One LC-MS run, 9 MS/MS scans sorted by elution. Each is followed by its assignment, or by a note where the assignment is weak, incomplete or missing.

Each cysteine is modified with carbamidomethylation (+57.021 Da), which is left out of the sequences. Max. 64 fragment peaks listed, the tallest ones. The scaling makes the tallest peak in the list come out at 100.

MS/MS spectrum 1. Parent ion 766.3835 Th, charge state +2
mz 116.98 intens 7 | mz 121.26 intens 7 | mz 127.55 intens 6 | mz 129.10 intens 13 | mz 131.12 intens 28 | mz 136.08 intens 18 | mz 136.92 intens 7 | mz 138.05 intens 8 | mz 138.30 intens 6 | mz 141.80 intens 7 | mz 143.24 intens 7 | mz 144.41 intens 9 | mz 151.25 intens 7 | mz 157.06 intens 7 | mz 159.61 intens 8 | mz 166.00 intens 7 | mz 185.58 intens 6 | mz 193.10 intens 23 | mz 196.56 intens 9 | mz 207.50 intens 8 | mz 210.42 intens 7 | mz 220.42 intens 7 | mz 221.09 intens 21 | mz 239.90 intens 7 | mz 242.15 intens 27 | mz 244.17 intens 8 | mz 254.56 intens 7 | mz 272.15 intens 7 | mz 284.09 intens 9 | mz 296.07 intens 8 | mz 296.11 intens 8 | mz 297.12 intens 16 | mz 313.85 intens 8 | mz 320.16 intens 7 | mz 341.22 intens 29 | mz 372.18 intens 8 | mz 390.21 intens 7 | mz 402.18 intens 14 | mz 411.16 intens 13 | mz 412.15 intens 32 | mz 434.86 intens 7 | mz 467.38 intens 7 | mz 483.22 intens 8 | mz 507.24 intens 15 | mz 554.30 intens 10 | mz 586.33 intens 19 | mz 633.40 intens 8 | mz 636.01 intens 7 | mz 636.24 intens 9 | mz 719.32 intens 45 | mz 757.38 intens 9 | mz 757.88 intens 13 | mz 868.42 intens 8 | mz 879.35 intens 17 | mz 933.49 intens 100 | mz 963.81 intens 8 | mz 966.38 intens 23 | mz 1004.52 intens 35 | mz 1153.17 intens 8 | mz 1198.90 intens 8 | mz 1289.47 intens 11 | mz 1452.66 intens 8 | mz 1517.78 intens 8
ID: QGQDVAPAPNPGPQR
Confidence in the match: about even
Lower-ranked matches: none
Fragment matches: 297.12: b3-NH3 | 411.16: b4-H2O | 412.15: b4-NH3 | 554.30: y5 | 757.38: precursor-H2O²⁺ | 757.88: precursor-NH3²⁺ | 933.49: y9 | 1004.52: y10

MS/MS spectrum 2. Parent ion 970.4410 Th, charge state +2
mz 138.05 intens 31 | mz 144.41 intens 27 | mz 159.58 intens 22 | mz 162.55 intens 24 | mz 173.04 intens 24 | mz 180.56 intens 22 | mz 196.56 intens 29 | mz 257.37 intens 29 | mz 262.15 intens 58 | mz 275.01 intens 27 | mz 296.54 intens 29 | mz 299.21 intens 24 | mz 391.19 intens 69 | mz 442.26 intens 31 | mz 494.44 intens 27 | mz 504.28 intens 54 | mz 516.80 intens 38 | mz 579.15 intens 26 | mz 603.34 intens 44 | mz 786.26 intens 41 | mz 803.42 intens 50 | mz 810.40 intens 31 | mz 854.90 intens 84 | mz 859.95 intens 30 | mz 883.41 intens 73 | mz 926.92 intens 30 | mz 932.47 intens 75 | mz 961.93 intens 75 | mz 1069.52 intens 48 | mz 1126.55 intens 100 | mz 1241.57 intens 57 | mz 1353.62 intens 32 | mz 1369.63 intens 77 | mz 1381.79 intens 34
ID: SSGPNQQDGHEAEVIESR
Confidence in the match: almost certain
Lower-ranked matches: none
Fragment matches: 262.15: y2 | 391.19: y3 | 504.28: y4 | 603.34: y5 | 803.42: y7 | 854.90: y15²⁺ | 883.41: y16²⁺ | 926.92: y17²⁺ | 932.47: y8 | 961.93: precursor-NH3²⁺ | 1069.52: y9 | 1126.55: y10 | 1241.57: y11 | 1369.63: y12

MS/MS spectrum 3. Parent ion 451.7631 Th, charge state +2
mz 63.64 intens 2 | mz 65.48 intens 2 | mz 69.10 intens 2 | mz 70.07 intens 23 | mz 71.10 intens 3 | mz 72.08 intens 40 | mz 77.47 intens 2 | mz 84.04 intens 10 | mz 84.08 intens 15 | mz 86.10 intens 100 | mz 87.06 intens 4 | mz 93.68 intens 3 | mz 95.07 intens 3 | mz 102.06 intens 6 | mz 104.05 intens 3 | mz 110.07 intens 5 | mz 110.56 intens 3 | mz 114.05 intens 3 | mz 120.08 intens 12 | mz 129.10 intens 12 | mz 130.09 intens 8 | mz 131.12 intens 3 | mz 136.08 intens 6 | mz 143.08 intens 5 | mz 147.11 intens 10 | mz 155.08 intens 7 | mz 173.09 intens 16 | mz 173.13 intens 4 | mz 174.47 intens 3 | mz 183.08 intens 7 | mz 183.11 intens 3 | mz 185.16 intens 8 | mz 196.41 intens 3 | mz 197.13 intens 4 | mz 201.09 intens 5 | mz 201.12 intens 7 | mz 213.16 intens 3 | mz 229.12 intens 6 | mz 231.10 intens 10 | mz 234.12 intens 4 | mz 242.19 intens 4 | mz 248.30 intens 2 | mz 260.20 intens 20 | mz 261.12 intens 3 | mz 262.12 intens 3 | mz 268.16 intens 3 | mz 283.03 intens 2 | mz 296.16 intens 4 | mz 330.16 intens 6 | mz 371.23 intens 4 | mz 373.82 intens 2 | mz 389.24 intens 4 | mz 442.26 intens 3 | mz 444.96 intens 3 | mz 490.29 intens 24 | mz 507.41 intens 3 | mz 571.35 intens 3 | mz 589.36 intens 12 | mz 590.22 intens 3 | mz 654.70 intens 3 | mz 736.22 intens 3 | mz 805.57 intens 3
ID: EALVTELK
Confidence in the match: almost certain
Lower-ranked matches: none
Fragment matches: 72.08: Imm-V | 84.04: Imm-E-H2O | 84.08: Imm-K-NH3 | 86.10: Imm-L/I | 102.06: a1 | 129.10: y1-H2O | 130.09: y1-NH3 | 147.11: y1 | 173.09: a2 | 173.13: internal VT-CO | 183.08: b2-H2O | 183.11: internal VT-H2O | 185.16: internal LV-CO | 201.09: b2 | 201.12: internal VT | 213.16: internal LV | 231.10: internal TE | 242.19: y2-H2O | 260.20: y2 | 296.16: b3-H2O | 330.16: internal VTE | 371.23: y3-H2O | 389.24: y3 | 490.29: y4 | 571.35: y5-H2O | 589.36: y5

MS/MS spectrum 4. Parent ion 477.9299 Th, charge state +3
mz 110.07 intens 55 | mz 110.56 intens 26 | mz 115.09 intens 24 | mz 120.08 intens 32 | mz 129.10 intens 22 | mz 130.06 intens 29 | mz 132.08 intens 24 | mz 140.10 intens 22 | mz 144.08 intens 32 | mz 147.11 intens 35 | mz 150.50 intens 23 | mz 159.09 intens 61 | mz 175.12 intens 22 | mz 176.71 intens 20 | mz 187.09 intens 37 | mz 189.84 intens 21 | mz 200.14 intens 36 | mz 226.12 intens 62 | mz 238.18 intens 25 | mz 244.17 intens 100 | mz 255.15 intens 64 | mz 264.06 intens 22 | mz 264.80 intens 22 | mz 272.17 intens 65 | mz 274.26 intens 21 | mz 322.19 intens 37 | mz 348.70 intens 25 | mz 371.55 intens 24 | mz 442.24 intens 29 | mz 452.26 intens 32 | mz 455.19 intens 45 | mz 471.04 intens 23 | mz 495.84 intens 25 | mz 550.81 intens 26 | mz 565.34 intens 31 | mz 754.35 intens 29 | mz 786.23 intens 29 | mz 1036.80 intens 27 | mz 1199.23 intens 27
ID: WLPQNDLLAHPK
Confidence in the match: highly likely
Lower-ranked matches: none
Fragment matches: 110.07: Imm-H | 129.10: y1-H2O | 147.11: y1 | 159.09: Imm-W | 244.17: y2 | 272.17: a2 | 322.19: internal LAH | 452.26: y4 | 455.19: internal PQND | 565.34: y5 | 754.35: b6

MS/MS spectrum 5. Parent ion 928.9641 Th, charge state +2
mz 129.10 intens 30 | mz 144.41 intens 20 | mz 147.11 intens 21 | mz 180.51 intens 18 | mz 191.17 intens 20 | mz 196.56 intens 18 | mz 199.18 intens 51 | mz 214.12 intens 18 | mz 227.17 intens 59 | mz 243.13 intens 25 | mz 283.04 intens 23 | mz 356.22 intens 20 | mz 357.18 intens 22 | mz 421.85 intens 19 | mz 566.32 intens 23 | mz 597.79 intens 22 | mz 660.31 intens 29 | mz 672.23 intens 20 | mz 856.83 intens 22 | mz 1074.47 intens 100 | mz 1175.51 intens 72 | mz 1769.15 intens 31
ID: ILLENVTPGMEHNFDK
Confidence in the match: highly likely
Lower-ranked matches: none
Fragment matches: 129.10: y1-H2O | 147.11: y1 | 199.18: a2 | 214.12: internal NV | 227.17: b2 | 243.13: internal LE | 356.22: internal LLE | 357.18: internal LEN | 566.32: b5-NH3 | 660.31: y5 | 1074.47: y9 | 1175.51: y10

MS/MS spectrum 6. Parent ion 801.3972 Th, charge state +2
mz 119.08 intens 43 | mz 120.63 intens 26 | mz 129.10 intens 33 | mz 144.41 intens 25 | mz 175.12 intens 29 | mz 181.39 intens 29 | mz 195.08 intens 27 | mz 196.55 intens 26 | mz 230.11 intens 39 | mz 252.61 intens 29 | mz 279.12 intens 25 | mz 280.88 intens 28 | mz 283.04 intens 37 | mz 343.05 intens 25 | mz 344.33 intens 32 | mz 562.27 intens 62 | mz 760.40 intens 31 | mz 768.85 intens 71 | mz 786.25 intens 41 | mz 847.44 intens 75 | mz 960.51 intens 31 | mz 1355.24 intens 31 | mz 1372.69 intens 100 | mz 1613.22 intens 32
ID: TQPAEDISVVSWNR
Confidence in the match: highly likely
Lower-ranked matches: none
Fragment matches: 175.12: y1 | 230.11: b2 | 562.27: y4 | 847.44: y7 | 1372.69: y12

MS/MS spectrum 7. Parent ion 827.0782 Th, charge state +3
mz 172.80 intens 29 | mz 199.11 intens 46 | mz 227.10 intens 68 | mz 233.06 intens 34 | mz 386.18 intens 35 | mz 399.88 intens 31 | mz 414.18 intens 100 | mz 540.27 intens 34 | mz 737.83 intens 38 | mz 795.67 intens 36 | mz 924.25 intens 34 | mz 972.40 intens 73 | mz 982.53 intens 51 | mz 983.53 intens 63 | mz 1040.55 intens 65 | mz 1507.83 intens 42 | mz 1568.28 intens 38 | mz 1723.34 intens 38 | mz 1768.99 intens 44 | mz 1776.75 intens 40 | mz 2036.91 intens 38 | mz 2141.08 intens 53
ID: [+42.0106]-AYHAGTAEEPSALVHNISSNIQK
Confidence in the match: about even
Lower-ranked matches: none
Fragment matches: 386.18: a3 | 414.18: b3 | 972.40: b9 | 1040.55: y9 | 1507.83: y14

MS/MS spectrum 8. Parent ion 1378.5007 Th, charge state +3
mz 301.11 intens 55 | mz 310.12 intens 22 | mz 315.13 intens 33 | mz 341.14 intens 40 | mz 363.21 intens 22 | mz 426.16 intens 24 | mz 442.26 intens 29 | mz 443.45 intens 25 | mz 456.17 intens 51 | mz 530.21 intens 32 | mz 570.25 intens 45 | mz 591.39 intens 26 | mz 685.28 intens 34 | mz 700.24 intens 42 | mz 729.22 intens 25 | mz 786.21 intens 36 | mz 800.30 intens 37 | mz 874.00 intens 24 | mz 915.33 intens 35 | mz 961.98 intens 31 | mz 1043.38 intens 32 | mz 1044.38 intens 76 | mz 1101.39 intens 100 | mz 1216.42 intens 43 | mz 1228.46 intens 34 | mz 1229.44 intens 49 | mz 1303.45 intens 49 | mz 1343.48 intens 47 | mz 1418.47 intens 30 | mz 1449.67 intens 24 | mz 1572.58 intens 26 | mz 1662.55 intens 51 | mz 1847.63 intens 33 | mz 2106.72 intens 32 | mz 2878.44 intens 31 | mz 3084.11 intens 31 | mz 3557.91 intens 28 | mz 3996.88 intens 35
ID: DGGAPAGDDEDDLDADDLDGVEEGQDEDSDGEDDDGHDEL
Confidence in the match: highly likely
Lower-ranked matches: none
Fragment matches: 301.11: b4 | 310.12: internal DGH | 315.13: internal EGQ | 341.14: internal PAGD | 456.17: internal PAGDD | 570.25: y5 | 685.28: y6 | 800.30: y7 | 915.33: y8 | 1044.38: y9 | 1101.39: y10 | 1216.42: y11 | 1228.46: b13 | 1303.45: y12 | 1343.48: b14 | 1418.47: y13 | 1662.55: y15 | 1847.63: y17

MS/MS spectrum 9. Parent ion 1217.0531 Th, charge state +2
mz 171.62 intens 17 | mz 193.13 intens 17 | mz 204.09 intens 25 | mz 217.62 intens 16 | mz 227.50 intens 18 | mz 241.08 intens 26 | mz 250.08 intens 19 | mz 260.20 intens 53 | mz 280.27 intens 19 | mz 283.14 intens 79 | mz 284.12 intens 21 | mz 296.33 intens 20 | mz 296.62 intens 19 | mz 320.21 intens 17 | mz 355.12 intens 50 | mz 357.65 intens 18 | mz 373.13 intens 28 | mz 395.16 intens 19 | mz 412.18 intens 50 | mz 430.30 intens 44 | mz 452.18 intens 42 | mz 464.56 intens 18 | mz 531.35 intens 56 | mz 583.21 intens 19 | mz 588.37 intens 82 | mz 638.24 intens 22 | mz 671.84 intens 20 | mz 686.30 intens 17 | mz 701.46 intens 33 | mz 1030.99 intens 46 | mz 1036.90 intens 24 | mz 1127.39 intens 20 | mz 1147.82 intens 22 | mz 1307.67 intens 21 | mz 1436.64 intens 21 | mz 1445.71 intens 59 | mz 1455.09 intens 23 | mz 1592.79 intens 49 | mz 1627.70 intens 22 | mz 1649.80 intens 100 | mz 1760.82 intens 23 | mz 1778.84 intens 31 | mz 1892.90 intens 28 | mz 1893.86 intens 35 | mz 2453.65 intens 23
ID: ANEPTHFTVDCSGAGDGDVSVGIK
Confidence in the match: about even
Lower-ranked matches: ANPETHFTVDCSGAGDGDVSVGIK - less likely
Fragment matches under the best match: 260.20: y2 | 395.16: b4-NH3 | 412.18: b4 | 1436.64: y15

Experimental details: Species of origin: Sparus aurata. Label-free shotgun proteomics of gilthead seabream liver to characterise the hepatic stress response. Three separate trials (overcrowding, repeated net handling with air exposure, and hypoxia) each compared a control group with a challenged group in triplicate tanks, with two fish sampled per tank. The sample: material: liver; trial: overcrowding; time: 54 days. The protease used was trypsin. Instrument used: Q Exactive.